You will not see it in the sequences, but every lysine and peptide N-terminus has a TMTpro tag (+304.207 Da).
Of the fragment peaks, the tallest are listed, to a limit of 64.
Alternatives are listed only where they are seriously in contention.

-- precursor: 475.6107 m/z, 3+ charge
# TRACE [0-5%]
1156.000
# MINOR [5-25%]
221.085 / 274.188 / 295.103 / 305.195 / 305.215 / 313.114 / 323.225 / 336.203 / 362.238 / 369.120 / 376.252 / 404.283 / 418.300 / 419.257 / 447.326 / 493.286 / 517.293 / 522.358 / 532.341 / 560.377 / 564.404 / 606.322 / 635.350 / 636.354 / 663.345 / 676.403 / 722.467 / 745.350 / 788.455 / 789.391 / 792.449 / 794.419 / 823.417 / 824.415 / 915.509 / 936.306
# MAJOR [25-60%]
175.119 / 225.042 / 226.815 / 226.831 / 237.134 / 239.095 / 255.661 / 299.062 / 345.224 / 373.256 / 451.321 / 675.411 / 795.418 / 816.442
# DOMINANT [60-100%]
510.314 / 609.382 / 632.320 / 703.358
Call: Q(-nh3)TDAIVHVVR, 75%
Neutral mass: 1423.810 Da
What each peak is: y1 = 175.119, internal VH = 237.134, y4 2+ = 255.661, y2 = 274.188, y5 2+ = 305.195, cleaved tag = 305.215, internal VHV = 336.203, y3 = 373.256, y4-NH3 = 493.286, y4 = 510.314, b2 = 517.293, y5 = 609.382, b3 = 632.320, b4 = 703.358, y6 = 722.467, b5 = 816.442, b6 = 915.509

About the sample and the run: Enzyme used for proteolysis: trypsin. Run on Orbitrap Fusion Lumos.